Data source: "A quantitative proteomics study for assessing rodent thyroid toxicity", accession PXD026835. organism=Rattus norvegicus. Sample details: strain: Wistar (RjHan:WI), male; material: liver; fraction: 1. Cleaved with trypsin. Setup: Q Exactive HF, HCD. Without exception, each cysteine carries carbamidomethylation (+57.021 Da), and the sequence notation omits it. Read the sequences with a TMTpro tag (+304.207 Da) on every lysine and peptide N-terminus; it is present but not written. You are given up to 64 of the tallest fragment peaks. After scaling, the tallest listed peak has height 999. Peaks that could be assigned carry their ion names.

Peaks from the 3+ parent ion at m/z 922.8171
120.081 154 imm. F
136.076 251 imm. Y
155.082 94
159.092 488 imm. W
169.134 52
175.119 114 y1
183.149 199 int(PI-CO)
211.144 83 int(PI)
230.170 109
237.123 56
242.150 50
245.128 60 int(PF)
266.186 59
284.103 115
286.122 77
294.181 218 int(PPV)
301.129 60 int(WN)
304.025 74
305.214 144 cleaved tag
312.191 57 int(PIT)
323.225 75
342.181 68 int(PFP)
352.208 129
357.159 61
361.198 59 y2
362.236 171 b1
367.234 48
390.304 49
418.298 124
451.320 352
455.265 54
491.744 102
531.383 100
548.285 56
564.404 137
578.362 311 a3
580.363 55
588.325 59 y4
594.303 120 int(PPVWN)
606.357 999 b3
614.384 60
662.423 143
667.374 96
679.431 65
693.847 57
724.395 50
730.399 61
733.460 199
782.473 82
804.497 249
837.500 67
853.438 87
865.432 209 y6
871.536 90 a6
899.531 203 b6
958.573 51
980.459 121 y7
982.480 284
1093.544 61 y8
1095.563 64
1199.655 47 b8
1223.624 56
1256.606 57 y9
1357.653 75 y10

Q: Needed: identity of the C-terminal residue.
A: Arginine, i.e. R.

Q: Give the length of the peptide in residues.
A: 20 residues.

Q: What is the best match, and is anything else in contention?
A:
#1 GPFPPVWNPITYLDYNNLWR (confidence 99%)